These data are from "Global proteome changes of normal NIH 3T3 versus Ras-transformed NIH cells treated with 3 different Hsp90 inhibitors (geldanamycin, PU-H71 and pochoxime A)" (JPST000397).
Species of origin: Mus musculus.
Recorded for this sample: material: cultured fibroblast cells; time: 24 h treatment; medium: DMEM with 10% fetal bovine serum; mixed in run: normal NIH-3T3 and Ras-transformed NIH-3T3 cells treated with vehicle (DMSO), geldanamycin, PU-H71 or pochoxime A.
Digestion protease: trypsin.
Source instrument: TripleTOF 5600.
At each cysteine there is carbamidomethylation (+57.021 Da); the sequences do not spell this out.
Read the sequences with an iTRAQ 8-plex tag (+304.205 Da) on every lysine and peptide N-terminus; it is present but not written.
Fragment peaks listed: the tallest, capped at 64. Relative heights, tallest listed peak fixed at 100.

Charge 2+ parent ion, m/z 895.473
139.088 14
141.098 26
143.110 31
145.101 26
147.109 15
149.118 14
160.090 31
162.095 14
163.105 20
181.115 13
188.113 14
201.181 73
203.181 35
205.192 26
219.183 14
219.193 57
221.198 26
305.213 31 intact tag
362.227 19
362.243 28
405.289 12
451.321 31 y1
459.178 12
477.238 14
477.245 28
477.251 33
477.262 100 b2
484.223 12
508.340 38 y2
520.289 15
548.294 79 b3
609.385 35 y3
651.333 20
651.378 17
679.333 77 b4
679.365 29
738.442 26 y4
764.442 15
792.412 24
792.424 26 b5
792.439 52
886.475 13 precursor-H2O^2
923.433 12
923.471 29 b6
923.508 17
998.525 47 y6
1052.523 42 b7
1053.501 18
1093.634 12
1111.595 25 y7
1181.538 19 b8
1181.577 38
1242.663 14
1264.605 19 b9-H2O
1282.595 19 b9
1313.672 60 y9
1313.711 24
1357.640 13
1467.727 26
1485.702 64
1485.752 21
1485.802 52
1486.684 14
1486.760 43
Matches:
  GDAMIMEETGK (99%)
Mods: only the fixed ones
Calculated monoisotopic mass: 1788.9211 Da
Matched intensity: 38%
Bonds covered: 9 of 10
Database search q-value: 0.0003
Source protein: Proliferation-associated protein 2G4 (Pa2g4, P50580)
Species: Mus musculus
Stretches of unproven order: G1-D2